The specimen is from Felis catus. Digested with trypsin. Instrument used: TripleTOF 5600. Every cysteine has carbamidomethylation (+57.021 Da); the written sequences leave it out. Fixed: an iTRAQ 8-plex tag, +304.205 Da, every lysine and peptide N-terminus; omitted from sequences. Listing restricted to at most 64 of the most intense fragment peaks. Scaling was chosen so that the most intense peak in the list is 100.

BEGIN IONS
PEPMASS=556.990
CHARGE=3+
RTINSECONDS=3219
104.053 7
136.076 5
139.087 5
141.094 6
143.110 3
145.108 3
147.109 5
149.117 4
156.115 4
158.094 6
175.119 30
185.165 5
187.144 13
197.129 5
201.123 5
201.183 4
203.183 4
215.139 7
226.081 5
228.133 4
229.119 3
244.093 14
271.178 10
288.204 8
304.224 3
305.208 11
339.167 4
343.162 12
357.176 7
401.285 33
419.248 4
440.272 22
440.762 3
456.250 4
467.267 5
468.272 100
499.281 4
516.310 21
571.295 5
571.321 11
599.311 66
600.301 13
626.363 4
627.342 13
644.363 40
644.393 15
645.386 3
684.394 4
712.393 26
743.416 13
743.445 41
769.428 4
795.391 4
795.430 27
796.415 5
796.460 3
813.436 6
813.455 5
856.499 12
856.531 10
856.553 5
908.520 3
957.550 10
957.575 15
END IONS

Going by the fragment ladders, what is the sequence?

Precursor: m/z 556.990; charge: 3+; neutral mass: 1667.948 Da.

y series, reading in from the C-terminus, initial value water plus a proton (19.018):
y1 175.119: +156.101 = R
y2 288.204: +113.085 = L/I
y3 401.285: +113.081 = L/I
y4 516.310: +115.025 = D
y5 644.363: +128.053 = Q
y6 743.445: +99.082 = V
y7 856.531: +113.086 = L/I
y8 957.575: +101.044 = T
Between the last y ion and the whole peptide (MH+): 711.38 = unidentified residues

b ions, from the N-terminus, starting at a proton (1.007):
b1 468.272: +467.265 = Y with the terminal +304.21
b2 599.311: +131.039 = M
b3 712.393: +113.082 = L/I
b4 813.455: +101.062 = T

Record: peptide YMLTLVQDILR, matched; mass 1667.959 Da, calculated. Caveat: nothing in these steps tells L from I.

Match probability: 0.99
Assignments: 468.272 is b1+ | 599.311 is b2+ | 743.445 is y6+ | 644.363 is y5+ | 401.285 is y3+ | 175.119 is y1+ | 795.430 is b4-H2O+ | 712.393 is b3+ | 516.310 is y4+ | 957.575 is y8+ | 244.093 is internal-QD | 627.342 is y5-NH3+ | 187.144 is internal-LT-CO | 343.162 is internal-VQD | 571.321 is a2+ | 856.531 is y7+ | 271.178 is y2-NH3+ | 288.204 is y2+ | 104.053 is immonium M | 357.176 is internal-QDI | 215.139 is internal-LT | 158.094 is y1-NH3+ | 813.455 is b4+ | 136.076 is immonium Y | 201.123 is internal-DI-CO | 197.129 is internal-LT-H2O | 228.133 is internal-VQ | 626.363 is y5-H2O+ | 684.394 is a3+ | 499.281 is y4-NH3+ | 229.119 is internal-DI | 908.520 is b5-H2O+